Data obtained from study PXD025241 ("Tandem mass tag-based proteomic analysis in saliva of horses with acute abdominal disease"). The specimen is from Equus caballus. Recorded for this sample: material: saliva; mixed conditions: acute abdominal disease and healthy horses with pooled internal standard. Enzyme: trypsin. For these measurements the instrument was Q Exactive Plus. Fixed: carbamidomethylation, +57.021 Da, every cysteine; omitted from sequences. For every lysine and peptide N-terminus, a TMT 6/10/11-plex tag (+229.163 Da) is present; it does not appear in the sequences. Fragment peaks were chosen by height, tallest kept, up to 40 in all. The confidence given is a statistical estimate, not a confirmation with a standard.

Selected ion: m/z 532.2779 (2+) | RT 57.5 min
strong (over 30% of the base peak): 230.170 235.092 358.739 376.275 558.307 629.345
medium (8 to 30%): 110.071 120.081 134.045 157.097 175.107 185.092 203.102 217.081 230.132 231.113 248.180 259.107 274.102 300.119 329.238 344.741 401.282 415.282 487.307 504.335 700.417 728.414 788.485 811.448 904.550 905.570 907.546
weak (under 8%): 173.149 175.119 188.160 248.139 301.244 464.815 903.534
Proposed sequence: VNDAVTTD
Posterior probability: 99%
Competing matches: none found
Modified residues: only the fixed ones
Intensity explained: 51%
Bond coverage: 6 of 7
Order not fixed by the main ion series: N2-D3
Fragment ions: 134.045 is y1; 217.081 is y2-H2O; 230.170 is intact tag; 235.092 is y2; 301.244 is a1; 329.238 is b1; 415.282 is a2; 558.307 is b3; 629.345 is b4; 700.417 is a5; 728.414 is b5; 811.448 is b6-H2O